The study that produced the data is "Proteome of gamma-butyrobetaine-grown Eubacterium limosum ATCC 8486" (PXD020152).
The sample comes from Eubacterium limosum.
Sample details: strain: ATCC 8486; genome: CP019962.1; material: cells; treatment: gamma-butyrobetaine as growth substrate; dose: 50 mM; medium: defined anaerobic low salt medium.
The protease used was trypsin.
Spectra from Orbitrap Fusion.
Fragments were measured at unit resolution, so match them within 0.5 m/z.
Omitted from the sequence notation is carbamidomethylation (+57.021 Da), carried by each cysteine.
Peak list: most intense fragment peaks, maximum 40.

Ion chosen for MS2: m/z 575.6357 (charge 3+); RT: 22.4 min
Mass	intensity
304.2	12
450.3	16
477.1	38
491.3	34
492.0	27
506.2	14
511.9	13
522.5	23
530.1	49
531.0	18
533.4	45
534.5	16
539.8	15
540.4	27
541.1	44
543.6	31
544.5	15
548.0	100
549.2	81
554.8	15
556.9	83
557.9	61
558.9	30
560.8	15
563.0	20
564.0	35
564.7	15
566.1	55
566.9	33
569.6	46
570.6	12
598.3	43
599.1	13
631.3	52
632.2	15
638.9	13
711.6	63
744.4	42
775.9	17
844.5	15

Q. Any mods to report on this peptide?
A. No, there is none to report.

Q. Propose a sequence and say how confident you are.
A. YKRPPMAHLTPEER
Posterior probability: 0.99
Not ruled out: none found

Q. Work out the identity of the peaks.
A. 304.2 (y2); 477.1 (y8 2+); 491.3 (b8 2+); 530.1 (y4); 531.0 (y4 isotope); 548.0 (b9 2+); 569.6 (p-H2O 3+); 598.3 (b10 2+); 631.3 (y5); 632.2 (y5 isotope); 711.6 (b12 2+); 744.4 (y6); 775.9 (b13 2+); 844.5 (b7)